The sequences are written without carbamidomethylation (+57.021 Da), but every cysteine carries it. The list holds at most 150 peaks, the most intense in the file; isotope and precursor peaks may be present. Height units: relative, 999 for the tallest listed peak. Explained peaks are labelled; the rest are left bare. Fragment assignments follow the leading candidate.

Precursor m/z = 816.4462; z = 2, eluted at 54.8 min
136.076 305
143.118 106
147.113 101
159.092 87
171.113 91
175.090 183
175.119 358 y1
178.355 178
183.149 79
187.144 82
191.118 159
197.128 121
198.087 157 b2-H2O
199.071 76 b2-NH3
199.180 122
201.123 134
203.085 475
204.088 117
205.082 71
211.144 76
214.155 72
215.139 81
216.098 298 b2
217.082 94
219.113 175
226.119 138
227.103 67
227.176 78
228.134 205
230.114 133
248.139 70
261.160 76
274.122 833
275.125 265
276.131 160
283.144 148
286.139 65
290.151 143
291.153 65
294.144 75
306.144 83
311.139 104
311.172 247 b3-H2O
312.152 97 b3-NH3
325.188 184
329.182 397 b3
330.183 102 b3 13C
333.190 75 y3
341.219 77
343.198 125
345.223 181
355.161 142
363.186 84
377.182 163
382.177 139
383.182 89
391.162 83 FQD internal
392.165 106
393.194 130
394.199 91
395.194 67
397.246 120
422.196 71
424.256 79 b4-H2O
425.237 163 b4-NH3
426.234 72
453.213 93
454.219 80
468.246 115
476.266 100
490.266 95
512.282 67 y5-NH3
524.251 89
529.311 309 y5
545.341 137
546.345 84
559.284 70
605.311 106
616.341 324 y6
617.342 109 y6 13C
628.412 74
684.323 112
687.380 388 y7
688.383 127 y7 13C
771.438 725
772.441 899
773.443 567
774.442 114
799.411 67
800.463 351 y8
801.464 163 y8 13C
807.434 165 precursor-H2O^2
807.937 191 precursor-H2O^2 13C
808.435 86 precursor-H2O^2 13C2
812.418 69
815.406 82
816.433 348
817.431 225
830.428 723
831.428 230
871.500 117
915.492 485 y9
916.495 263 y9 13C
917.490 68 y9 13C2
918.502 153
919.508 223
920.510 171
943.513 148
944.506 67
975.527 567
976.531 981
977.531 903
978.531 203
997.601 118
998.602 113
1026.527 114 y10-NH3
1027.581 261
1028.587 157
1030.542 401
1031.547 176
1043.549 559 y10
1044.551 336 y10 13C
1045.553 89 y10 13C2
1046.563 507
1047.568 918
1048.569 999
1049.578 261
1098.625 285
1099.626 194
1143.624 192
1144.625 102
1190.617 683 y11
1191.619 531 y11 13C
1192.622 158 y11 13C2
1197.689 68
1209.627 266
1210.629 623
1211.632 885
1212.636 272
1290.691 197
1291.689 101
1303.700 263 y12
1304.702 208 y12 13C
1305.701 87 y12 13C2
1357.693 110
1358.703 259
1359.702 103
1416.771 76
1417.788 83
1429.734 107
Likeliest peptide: QSLLFQDLASPVSAR (0.99)
Mods: none
Monoisotopic mass: 1630.8679 Da
Intensity explained: 26%
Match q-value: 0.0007
Order not fixed by the main ion series: Q1-S2, P11-V12, S13-A14

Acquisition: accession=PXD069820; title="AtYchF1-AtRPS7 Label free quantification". Taxonomy: Arabidopsis thaliana. Experimental condition: material: whole seedlings; time: 11 days old. Enzymatic digestion was performed using trypsin. The instrument in this experiment was Orbitrap Fusion Lumos; ions were fragmented by HCD.